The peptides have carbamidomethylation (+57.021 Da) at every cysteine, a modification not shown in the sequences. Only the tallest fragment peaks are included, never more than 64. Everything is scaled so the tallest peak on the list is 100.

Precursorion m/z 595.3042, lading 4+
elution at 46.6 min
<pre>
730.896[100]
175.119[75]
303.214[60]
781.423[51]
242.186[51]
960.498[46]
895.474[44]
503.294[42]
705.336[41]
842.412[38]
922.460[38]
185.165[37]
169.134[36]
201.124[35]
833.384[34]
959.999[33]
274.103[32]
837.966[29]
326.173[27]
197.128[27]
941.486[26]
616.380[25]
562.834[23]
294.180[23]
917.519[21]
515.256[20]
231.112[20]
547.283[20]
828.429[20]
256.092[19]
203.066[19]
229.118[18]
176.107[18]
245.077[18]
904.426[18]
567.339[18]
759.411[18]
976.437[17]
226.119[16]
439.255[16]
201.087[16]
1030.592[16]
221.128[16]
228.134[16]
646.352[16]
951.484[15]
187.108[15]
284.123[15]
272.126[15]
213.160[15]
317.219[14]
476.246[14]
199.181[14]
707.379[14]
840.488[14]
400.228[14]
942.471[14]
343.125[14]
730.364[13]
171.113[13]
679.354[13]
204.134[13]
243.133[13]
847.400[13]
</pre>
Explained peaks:
y12++: 730.896
y1: 175.119
y2: 303.214
y13++: 781.423
y16++ 13C: 960.498
y15++: 895.474
y4: 503.294
y16++: 959.999
b3: 274.103
y14++: 837.966
y5: 616.380
b3-H2O: 256.092
y16-NH3++: 951.484
y7-H2O: 840.488
b4-H2O: 343.125
Ranking:
* TGDSVEDITPERGYELLAEKR (very high, 99%)
Cleavages seen: 10 of 20
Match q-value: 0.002
Protein: DNA topoisomerase 1 (topA, A0ABY6I9D3)
Residues: 861-881
Protein's organism: Streptomyces peucetius
Measured neutral mass: 2377.188 Da

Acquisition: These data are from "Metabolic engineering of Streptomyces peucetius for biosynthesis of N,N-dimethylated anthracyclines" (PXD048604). The sample was taken from Streptomyces peucetius subsp. caesius. The proteins had been digested by trypsin. Instrument = Q Exactive HF; fragmentation = HCD.